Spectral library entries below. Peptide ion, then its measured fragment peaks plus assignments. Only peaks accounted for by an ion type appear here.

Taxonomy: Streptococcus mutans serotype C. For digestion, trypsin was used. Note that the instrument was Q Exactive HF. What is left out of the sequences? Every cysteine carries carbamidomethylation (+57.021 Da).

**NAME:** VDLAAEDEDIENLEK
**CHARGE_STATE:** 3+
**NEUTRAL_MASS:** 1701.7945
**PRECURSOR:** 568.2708
129.102  100 (y1-H2O)
130.086  49 (y1-NH3)
147.113  62 (y1)
187.108  26 (a2)
215.103  26 (b2)
258.145  25 (y2-H2O)
276.155  24 (y2)
300.154  41 (internal DLA)
328.186  30 (b3)
357.178  27 (internal IEN)
399.223  14 (b4)
503.284  38 (y4)
614.313  14 (y5-H2O)
632.325  89 (y5)
745.413  46 (y6)
860.443  43 (y7)
Posterior probability: 99%

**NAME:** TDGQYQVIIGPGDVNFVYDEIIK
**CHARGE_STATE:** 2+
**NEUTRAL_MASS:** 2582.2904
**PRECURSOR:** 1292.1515
217.081  7 (b2)
292.128  30 (internal QY)
301.113  8 (internal DGQ)
391.196  12 (internal YQV)
402.162  10 (b4)
464.175  7 (internal DGQY)
565.222  12 (b5)
617.352  8 (y5)
675.269  10 (b6-H2O)
693.282  8 (b6)
774.325  7 (b7-H2O)
775.331  10 (b7-NH3)
780.402  8 (y6)
792.347  27 (b7)
879.469  9 (y7)
905.427  11 (b8)
1239.660  11 (y10)
1508.769  40 (y13)
1565.777  100 (y14)
1678.847  39 (y15)
1791.919  26 (y16)
1792.923  32 (y16 M+1)
1890.997  8 (y17)
Posterior probability: 99%